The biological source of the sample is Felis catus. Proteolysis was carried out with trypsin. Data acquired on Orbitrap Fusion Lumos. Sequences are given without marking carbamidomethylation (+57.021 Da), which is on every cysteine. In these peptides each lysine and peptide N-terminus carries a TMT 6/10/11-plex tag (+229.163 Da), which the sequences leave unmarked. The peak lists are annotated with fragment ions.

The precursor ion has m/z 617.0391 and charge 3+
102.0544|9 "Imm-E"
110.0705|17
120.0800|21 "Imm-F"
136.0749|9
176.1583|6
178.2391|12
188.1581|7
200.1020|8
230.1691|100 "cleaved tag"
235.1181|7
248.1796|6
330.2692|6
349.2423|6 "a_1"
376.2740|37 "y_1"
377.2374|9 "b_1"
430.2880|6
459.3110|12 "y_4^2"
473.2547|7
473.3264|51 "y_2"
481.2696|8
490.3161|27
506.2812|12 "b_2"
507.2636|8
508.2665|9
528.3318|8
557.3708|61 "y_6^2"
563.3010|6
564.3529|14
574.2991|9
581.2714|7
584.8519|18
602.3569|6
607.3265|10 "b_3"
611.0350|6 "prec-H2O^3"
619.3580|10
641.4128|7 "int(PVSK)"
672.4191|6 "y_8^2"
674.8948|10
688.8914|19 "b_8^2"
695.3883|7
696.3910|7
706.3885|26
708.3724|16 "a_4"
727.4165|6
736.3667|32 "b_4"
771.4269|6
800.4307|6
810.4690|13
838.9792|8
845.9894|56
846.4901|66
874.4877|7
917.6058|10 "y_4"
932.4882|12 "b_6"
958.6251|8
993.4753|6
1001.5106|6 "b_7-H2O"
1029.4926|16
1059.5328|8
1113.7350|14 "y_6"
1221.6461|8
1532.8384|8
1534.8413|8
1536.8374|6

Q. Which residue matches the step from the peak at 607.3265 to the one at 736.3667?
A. Taking the difference yields 129.0402, in agreement with glutamate (E), residue mass 129.0426.

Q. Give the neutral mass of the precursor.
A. First m/z − 1.00728, then × 3: 1848.095 Da.

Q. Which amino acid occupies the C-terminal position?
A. Lysine, written K.

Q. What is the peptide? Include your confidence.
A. FETEPVSKPK
P(correct): 99%

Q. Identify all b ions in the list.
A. b1, b2, b3, b4, b6 and b8.

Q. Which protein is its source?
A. CD2 associated protein (CD2AP, A0ABI7XTI8), residues 508 to 517.